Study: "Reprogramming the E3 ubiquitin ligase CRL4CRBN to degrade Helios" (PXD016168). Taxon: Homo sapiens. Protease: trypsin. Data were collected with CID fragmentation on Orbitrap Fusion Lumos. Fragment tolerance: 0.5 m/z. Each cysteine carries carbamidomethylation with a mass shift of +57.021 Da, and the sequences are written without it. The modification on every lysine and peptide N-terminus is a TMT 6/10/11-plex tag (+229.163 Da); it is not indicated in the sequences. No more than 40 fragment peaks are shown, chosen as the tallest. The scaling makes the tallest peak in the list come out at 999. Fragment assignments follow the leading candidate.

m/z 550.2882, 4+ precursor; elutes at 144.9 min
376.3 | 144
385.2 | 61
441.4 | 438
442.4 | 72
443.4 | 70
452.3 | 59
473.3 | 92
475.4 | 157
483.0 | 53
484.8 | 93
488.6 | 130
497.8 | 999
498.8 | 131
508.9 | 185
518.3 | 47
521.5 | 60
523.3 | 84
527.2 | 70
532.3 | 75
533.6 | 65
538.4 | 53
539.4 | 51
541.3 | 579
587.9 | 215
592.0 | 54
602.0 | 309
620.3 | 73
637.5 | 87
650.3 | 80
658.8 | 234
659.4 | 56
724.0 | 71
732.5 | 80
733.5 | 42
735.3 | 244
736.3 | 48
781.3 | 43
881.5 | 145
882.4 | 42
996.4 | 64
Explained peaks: 376.3 y1, 452.3 y5^2+, 473.3 b3, 488.6 y10^3+, 508.9 y6^2+, 523.3 y2, 602.0 y8^2+, 620.3 b4, 658.8 y9^2+, 732.5 y10^2+, 735.3 b5, 736.3 b5 isotope, 996.4 b7
Suggested sequence: GDAFDFNVSLQDHFK
Estimated confidence: 99%
Mods: only the fixed ones; Formula: C95[13C]8H150N22[15N]2O29; Calculated monoisotopic mass: 2197.1210 Da; Mass error: +1.2 ppm; Backbone bonds with an ion: 9 of 14; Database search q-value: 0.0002; From protein: Adaptin ear-binding coat-associated protein 1 (NECAP1, Q8NC96); Taxon: Homo sapiens; Precursor neutral mass: 2197.124 Da